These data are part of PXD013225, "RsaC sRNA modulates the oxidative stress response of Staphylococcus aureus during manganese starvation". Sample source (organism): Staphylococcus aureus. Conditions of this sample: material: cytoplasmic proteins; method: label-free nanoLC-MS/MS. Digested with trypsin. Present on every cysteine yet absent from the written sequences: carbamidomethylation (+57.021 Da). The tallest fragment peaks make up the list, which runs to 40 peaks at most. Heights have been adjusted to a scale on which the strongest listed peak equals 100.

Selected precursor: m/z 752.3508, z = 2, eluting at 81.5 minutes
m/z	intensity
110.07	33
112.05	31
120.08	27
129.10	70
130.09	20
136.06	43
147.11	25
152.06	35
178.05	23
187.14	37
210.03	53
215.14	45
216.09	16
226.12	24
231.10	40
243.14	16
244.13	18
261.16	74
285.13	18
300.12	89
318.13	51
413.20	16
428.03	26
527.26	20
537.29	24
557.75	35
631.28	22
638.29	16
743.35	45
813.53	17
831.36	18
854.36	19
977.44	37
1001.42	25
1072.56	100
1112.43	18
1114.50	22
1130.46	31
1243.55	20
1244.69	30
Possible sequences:
- ELFHETDEEINK 0.99
PTMs: none; Monoisotopic mass: 1502.6889 Da; Matched intensity: 52%; Bonds covered: 7 of 11
Fragment ions: y1 at 147.11; y2 at 261.16; y8 at 977.44; y9 at 1114.50; y9(2+) at 557.75; y10(2+) at 631.28; b2 at 243.14; b4 at 527.26; b8 at 1001.42; b9 at 1130.46; b10 at 1243.55; y1-H2O at 129.10; y1-NH3 at 130.09; y2-NH3 at 244.13; y7-NH3 at 831.36; b5-H2O at 638.29; b7-H2O at 854.36; a2 at 215.14; parent-H2O(2+) at 743.35; ET internal at 231.10; FH internal at 285.13; imm(H) at 110.07; imm(F) at 120.08